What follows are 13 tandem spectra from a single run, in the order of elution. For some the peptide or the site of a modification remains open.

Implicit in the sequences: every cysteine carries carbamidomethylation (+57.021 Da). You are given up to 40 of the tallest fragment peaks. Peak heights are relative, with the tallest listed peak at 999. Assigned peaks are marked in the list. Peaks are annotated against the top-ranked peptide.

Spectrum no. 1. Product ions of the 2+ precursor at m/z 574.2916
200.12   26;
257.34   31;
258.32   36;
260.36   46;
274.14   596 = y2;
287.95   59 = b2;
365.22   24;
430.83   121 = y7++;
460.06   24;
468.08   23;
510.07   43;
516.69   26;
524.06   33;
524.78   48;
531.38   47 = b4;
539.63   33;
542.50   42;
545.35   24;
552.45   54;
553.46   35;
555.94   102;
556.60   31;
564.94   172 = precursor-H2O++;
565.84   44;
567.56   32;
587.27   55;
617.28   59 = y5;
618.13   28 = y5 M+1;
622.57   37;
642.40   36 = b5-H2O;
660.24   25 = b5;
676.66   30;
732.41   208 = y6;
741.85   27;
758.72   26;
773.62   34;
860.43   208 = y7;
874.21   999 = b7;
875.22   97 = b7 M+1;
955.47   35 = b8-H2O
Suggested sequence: TWKDEVDVR
Chance of being right: 99%
Bonds covered: 5 of 8
Species: Trichococcus patagoniensis
Residues the ladder does not order: T1-W2, V6-D7, V8-R9

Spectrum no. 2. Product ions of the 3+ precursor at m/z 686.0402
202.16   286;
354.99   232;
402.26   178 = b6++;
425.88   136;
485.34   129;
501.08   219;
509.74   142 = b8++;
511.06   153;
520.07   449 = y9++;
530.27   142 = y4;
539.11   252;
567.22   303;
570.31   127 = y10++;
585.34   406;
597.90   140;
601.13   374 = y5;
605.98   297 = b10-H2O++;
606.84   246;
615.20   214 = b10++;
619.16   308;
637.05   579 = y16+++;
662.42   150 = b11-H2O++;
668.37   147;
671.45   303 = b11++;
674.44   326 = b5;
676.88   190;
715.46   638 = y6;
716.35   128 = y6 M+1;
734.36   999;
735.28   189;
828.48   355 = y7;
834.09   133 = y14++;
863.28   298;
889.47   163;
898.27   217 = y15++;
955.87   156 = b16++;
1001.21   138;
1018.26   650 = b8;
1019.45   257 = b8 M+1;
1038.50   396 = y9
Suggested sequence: FNQQRENTPLLNANIRK
Chance of being right: 99%
Bonds covered: 12 of 16
Species: Trichococcus patagoniensis
Residues the ladder does not order: Q4-R5, P9-L10, N14-R16

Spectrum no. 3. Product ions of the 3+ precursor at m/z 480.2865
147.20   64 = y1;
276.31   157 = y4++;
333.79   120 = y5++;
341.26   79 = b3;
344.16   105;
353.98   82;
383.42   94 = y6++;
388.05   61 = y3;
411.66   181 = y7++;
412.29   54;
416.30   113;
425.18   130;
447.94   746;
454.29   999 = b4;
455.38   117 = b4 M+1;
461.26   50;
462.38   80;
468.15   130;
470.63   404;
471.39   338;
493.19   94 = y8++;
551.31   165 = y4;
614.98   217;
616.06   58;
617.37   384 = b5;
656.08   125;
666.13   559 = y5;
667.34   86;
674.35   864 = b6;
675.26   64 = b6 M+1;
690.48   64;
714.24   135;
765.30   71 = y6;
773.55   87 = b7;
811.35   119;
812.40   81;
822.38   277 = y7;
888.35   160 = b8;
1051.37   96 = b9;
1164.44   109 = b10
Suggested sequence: RIALYGVDYLKK
Chance of being right: 99%
Bonds covered: 9 of 11
Species: Trichococcus patagoniensis
Residues the ladder does not order: R1-A3

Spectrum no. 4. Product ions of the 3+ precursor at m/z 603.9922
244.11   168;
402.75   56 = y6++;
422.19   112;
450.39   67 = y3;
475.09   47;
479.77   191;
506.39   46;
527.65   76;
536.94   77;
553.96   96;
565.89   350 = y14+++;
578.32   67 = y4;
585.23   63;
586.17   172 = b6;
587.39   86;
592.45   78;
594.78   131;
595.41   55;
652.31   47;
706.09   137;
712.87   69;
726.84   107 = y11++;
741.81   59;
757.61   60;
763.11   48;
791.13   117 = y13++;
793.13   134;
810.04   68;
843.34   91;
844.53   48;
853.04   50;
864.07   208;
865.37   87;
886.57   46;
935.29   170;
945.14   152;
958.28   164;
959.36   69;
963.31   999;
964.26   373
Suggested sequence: DNGALDKYEIIKFQR
Chance of being right: 90%
Bonds covered: 7 of 14
Species: Trichococcus patagoniensis
Residues the ladder does not order: G3-A4, L5-D6, K7-E9, F13-R15

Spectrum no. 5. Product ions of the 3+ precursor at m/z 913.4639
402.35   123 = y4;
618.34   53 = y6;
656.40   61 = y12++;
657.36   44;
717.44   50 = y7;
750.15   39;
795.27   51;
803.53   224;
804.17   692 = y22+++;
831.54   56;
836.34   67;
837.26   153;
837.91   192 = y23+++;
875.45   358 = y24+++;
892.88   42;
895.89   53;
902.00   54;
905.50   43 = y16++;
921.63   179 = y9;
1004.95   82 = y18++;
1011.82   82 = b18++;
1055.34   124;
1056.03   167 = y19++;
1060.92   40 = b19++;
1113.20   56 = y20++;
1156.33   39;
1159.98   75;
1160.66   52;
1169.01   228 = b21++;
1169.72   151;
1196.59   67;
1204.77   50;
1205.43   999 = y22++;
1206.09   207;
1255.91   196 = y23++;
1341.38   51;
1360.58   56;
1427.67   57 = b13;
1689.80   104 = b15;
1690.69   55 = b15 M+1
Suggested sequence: DLTPSDTAQLNRDYVKGFVTDIGGR
Chance of being right: 99%
Bonds covered: 13 of 24
Species: Trichococcus patagoniensis
Residues the ladder does not order: P4-S5, A8-Q9, L10-D13, Y14-V15, G17-F18, T20-D21, I22-R25

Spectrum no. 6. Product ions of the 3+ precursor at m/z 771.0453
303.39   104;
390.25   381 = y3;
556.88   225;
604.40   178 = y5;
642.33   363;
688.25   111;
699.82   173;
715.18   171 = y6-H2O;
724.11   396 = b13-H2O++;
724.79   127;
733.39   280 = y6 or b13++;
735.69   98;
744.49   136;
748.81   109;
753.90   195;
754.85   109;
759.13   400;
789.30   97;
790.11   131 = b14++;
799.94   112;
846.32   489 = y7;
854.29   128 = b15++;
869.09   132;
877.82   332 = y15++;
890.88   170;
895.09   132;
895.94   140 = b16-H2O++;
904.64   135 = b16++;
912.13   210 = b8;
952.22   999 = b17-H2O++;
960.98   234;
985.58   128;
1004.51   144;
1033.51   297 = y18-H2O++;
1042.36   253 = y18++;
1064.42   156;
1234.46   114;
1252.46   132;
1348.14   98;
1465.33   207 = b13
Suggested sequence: VQIDTPEEYM(ox)GSVIETISQR
Chance of being right: 90%
Bonds covered: 8 of 19
Species: Trichococcus patagoniensis
Residues the ladder does not order: V1-Q2, I3-T5, P6-E8, Y9-V13, S18-R20

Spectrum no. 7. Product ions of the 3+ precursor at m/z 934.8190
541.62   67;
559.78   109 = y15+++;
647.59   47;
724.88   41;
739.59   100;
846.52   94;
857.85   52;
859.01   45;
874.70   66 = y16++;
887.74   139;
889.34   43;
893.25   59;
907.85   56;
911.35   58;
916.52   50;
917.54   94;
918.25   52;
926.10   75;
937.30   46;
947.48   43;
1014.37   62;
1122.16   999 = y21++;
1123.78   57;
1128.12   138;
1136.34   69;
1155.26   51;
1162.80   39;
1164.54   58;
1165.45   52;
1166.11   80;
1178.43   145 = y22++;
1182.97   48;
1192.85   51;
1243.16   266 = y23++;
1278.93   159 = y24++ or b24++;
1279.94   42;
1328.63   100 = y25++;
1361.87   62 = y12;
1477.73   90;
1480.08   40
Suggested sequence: M(ox)VAELPVDALAEDAPVYYKPTAVPAR
Chance of being right: 90%
Bonds covered: 7 of 25
Species: Trichococcus patagoniensis
Residues the ladder does not order: V2-A3, P6-L10, E12-A14, P15-R26

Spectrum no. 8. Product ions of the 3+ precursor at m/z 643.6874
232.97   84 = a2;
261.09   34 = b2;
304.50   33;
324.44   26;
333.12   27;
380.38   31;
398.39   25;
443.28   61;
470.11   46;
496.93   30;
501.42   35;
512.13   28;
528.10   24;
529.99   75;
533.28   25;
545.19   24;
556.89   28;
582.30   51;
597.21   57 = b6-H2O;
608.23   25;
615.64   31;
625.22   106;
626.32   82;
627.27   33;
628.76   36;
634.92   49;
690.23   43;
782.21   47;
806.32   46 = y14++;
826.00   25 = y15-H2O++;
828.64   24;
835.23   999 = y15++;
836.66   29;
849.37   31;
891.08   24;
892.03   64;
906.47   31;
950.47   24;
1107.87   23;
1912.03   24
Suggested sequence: FIGPSLEHLDIFGDKIK
Chance of being right: 90%
Bonds covered: 2 of 16
Species: Trichococcus patagoniensis
Residues the ladder does not order: F1-I2, P4-K17

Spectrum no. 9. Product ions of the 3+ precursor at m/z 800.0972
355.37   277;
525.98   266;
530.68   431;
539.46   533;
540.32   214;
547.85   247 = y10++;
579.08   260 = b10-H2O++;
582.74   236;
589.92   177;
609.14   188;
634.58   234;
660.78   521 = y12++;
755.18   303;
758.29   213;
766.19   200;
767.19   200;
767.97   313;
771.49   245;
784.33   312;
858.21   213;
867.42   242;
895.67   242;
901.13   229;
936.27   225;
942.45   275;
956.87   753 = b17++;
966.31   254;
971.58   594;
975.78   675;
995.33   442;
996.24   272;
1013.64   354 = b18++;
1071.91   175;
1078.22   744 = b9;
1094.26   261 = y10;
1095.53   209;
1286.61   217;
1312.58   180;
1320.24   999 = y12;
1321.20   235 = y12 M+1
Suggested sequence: QVILESM(ox)NFPEPVIEVAIEPK
Chance of being right: 60%

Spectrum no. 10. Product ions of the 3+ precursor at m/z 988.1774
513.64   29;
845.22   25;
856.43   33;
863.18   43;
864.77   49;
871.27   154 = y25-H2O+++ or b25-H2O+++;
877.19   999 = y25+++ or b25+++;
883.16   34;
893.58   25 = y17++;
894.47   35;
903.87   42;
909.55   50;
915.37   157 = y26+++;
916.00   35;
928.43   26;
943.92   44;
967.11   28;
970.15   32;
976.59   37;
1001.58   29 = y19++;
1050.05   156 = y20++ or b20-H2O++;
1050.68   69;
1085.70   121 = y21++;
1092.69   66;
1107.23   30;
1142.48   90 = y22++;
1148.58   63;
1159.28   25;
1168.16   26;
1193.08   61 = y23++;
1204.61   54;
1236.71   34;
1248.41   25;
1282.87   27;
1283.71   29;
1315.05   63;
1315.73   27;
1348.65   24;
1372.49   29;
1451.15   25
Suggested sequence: AFDPM(ox)TNAPSEVSAAQLKELSLKIASLD
Chance of being right: 90%
Bonds covered: 6 of 27
Species: Trichococcus patagoniensis
Residues the ladder does not order: A1-F2, D3-M5, A8-P9, S10-E11, V12-D28

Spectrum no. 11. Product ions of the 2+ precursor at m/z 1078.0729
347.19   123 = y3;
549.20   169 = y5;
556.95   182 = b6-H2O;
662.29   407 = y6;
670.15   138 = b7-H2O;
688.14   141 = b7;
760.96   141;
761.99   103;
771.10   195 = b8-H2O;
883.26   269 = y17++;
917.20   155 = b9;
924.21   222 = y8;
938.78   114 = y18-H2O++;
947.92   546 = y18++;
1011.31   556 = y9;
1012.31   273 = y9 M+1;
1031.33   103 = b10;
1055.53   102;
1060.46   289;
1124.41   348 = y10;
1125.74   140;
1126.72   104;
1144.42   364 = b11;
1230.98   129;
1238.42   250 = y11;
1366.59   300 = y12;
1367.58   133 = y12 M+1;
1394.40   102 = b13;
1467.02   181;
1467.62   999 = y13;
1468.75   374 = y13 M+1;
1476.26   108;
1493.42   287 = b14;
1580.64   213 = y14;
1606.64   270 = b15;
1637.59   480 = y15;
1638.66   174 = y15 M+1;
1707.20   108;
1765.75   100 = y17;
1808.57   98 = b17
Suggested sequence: FLEGAGLTQNISYVLTTAEK
Chance of being right: 99%
Bonds covered: 14 of 19
Species: Trichococcus patagoniensis
Residues the ladder does not order: F1-L2, G4-A5, A18-K20

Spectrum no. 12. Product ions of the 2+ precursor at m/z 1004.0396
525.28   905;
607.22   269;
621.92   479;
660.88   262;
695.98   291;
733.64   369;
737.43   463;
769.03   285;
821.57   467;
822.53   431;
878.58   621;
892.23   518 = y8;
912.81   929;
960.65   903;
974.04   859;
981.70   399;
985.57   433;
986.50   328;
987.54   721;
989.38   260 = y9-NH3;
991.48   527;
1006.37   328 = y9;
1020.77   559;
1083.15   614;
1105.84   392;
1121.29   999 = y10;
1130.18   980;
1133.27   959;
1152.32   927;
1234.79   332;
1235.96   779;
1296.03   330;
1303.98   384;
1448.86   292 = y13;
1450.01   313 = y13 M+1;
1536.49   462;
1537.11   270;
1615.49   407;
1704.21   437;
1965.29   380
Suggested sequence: MNLLSTLLDNAAYNVARK
Chance of being right: 90%
Bonds covered: 4 of 17
Species: Trichococcus patagoniensis
Residues the ladder does not order: M1-S5, T6-L8, A11-K18

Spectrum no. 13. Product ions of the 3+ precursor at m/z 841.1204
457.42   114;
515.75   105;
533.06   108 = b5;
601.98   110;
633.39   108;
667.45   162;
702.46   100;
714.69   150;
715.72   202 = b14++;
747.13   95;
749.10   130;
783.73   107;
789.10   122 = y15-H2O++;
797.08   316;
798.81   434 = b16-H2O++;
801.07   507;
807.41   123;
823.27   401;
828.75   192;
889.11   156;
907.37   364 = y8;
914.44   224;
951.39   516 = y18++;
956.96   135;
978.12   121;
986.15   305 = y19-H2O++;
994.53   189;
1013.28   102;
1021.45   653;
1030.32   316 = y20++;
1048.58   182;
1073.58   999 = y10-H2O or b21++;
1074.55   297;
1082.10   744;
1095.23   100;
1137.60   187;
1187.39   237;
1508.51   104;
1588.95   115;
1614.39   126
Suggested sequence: ANYLASPPLVVAYALAGTM(ox)NIDLK
Chance of being right: 90%
Bonds covered: 5 of 23
Species: Trichococcus patagoniensis
Residues the ladder does not order: A1-L4, P7-A14, L15-A16, G17-K24

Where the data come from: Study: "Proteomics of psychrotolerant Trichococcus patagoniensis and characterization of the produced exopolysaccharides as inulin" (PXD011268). The sample analysed here came from Trichococcus patagoniensis. Sample details: strain: DSM 18806T; material: cells; treatment: growth at 30 °C; extract: French press lysate, in-gel tryptic digest; fraction: gel slice a. Digest: trypsin. How were the spectra acquired? On LTQ Orbitrap, using CID. Expect fragment mass errors of up to 0.5 m/z.